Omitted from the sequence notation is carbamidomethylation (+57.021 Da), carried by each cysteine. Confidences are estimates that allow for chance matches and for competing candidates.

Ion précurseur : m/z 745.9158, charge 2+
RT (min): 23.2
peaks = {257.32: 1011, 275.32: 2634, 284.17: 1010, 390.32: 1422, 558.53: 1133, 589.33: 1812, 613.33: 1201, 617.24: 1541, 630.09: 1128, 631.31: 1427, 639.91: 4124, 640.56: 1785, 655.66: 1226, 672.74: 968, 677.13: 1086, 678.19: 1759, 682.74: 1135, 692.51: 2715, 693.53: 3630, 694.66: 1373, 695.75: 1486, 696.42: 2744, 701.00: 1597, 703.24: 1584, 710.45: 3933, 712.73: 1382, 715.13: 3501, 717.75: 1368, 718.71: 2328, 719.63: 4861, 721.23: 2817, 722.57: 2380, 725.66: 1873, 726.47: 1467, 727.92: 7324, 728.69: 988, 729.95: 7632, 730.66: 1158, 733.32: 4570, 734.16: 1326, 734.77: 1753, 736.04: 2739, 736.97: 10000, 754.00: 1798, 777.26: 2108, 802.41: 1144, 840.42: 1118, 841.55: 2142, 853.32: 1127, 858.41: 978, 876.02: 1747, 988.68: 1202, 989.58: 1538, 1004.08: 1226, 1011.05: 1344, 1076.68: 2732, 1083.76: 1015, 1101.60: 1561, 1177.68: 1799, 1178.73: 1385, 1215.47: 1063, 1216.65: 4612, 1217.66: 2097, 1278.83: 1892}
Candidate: VLTTSCNVLLN(+0.98)KK - 99%
Precursor error: -0.2 ppm
Intensity explained: 30%
Bonds covered: 8 of 12
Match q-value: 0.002
Residues the ladder does not order: C6-L9
Assignments:
- 275.32: y2
- 390.32: y3
- 989.58: y8
- 1076.68: y9
- 1177.68: y10
- 1278.83: y11
- 639.91: y11(2+)
- 696.42: y12(2+)
- 988.68: b9
- 1101.60: b10
- 1216.65: b11
- 257.32: y2-H2O
- 858.41: b8-NH3
- 736.97: precursor-H2O(2+)
- 1178.73: y10 M+1
- 1217.66: b11 M+1

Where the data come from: The sample material stems from Eubacterium limosum. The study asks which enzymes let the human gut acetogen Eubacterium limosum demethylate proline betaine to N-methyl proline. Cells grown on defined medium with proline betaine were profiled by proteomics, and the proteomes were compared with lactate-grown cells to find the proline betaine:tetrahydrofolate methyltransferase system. Sample details: strain: ATCC 8486; material: cells; medium: defined medium with 50 mM proline betaine; treatment: growth substrate proline betaine. For digestion, trypsin was used. Data acquired on Orbitrap Fusion. Fragment masses are of low resolution, good to about 0.5 m/z.